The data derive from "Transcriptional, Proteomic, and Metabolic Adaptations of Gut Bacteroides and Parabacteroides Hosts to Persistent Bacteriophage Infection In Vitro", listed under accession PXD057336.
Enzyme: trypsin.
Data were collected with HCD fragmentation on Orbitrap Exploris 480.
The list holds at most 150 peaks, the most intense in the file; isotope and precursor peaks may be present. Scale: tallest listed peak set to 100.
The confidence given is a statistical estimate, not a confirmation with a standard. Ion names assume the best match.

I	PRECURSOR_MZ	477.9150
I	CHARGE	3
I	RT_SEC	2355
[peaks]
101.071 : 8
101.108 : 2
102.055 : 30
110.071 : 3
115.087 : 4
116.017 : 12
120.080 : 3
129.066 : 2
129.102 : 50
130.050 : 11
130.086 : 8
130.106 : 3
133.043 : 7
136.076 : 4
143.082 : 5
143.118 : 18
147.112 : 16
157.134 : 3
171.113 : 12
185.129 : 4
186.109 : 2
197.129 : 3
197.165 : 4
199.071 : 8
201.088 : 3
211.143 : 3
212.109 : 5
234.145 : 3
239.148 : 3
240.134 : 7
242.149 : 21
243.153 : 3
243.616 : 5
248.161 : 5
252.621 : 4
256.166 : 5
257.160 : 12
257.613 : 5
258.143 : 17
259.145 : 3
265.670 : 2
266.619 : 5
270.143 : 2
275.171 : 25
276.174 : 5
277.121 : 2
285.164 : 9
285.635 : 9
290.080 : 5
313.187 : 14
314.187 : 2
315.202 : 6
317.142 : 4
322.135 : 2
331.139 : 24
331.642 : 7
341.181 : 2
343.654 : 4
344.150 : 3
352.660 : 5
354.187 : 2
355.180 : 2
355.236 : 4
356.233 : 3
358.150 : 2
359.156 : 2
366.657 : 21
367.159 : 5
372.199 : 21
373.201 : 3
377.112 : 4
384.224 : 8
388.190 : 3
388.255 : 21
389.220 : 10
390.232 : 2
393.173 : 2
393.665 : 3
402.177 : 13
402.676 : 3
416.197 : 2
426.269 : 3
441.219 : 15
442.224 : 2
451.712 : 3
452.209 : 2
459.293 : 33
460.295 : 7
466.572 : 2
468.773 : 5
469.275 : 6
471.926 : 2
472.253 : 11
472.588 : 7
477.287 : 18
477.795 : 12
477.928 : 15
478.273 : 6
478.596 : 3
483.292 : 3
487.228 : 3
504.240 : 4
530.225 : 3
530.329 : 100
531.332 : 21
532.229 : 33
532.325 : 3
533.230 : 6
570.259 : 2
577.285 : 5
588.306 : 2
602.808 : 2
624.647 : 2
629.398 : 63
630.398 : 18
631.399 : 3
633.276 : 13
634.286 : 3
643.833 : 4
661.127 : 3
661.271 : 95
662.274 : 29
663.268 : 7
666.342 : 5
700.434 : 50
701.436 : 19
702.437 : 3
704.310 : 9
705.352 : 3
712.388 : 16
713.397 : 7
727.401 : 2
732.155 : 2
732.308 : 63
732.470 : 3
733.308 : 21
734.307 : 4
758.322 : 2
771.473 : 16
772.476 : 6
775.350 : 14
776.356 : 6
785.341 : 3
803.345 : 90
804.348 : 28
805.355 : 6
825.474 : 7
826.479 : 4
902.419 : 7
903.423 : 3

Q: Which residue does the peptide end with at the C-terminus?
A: The residue is lysine (K).

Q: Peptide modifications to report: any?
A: Yes. Modification entry: carbamidomethylation on C4.

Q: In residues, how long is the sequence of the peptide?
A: 13 amino acid residues.

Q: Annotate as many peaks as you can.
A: y1 = 147.112 | y2 = 275.171 | y3 = 388.255 | y4 = 459.293 | y5 = 530.329 | y5++ = 265.670 | y6 = 629.398 | y6++ = 315.202 | y7 = 700.434 | y8 = 771.473 | b2 = 285.164 | b3 = 372.199 | b4 = 532.229 | b4++ = 266.619 | b5 = 661.271 | b5++ = 331.139 | b6 = 732.308 | b6++ = 366.657 | b7 = 803.345 | b7++ = 402.177 | b8 = 902.419 | b8++ = 451.712 | b9++ = 487.228 | y1-H2O = 129.102 | y1-NH3 = 130.086 | y2-H2O = 257.160 | y2-NH3 = 258.143 | b3-H2O = 354.187 | b4-H2O++ = 257.613 | b5-H2O++ = 322.135 | b7-H2O = 785.341 | b7-H2O++ = 393.173 | b7-NH3++ = 393.665 | a5 = 633.276 | a6 = 704.310 | a7 = 775.350 | int. AA-CO = 115.087 | int. AA = 143.082 | int. AV-CO = 143.118 | int. AI-CO = 157.134 | int. AV = 171.113 | int. AI = 185.129 | int. EA = 201.088 | int. IQ = 242.149 | int. AAI = 256.166 | int. C(+57.02)E = 290.080 | int. AIQ = 313.187 | int. VAAI = 355.236 | int. SC(+57.02)E = 377.112 | int. AAIQ = 384.224 | imm Q = 101.071 | imm K = 101.108 | imm E = 102.055 | imm C(cam) = 133.043 | y1-H2O isotope = 130.106 | int. IQ isotope = 243.153 | y2-NH3 isotope = 259.145 | y2 isotope = 276.174 | int. AIQ isotope = 314.187 | b5++ isotope = 331.642 | b6++ isotope = 367.159 | b3 isotope = 373.201 | b7++ isotope = 402.676 | b8++ isotope = 452.209 | y4 isotope = 460.295 | y5 isotope = 531.332 | b4 isotope = 533.230 | y6 isotope = 630.398 | y6 2nd isotope = 631.399 | b5 isotope = 662.274 | y7 isotope = 701.436 | y7 2nd isotope = 702.437 | b6 isotope = 733.308 | b6 2nd isotope = 734.307 | y8 isotope = 772.476 | a7 isotope = 776.356 | b7 isotope = 804.348 | b7 2nd isotope = 805.355 | b8 isotope = 903.423

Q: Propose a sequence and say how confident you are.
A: RQSC(+57.02)EAAVAAIQK
Conf.: confident, 99%

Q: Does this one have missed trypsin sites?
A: Missed cleavages: 1; C-terminal to R1.

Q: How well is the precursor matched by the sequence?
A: The m/z calculates to 477.9173, so the error is -4.8 ppm.